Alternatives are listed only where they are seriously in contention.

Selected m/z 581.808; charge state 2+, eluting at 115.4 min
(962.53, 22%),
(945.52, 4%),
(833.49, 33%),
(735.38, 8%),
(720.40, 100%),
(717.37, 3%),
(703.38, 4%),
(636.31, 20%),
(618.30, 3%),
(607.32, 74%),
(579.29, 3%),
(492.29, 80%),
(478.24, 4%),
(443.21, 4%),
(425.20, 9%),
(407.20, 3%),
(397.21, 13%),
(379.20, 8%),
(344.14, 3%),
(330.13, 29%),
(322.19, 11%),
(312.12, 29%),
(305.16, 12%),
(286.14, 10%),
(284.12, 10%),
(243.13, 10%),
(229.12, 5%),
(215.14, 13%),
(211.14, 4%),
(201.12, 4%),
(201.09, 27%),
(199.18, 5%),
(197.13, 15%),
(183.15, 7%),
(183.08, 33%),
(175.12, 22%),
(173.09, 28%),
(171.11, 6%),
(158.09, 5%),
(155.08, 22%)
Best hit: EAEILDGLFR, probability 99%
Modified residues: none
Bond coverage: 7 of 9
From protein: Bmp family protein (SPO2802, Q5LPP6)
Taxon: Ruegeria pomeroyi
Precursor neutral mass: 1161.601 Da
Stretches of unproven order: E1-A2, G7-L8
Marked peaks: y1-NH3+ at 158.09 | a2+ at 173.09 | y1+ at 175.12 | b2-H2O+ at 183.08 | b2+ at 201.09 | LD-CO internal at 201.12 | EI-CO internal at 215.14 | LD internal at 229.12 | EI internal at 243.13 | y2-NH3+ at 305.16 | b3-H2O+ at 312.12 | y2+ at 322.19 | b3+ at 330.13 | b4-H2O+ at 425.20 | b4+ at 443.21 | y4+ at 492.29 | y5+ at 607.32 | y6-NH3+ at 703.38 | y6+ at 720.40 | y7+ at 833.49 | y8+ at 962.53
Further peaks fit a co-eluting peptide: AVDDLDLGPLVGTAMTR, 3+, precursor 581.97. Ions: b2+ at 171.11 | b3+ at 286.14 | y4+ at 478.24 | y5+ at 579.29 | y6+ at 636.31 | y7+ at 735.38 | y9+ at 945.52

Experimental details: Organisms in this study: Alteromonas macleodii and Ruegeria pomeroyi DSS-3. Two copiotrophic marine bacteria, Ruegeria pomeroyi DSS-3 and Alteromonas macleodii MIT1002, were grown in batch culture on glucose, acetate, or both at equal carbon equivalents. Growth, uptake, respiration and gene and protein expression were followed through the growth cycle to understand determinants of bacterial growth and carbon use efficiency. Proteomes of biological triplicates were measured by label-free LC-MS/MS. Recorded for this sample: strain: DSS-3; material: cells; medium: acetate. Digest: trypsin. Spectra from Orbitrap Fusion.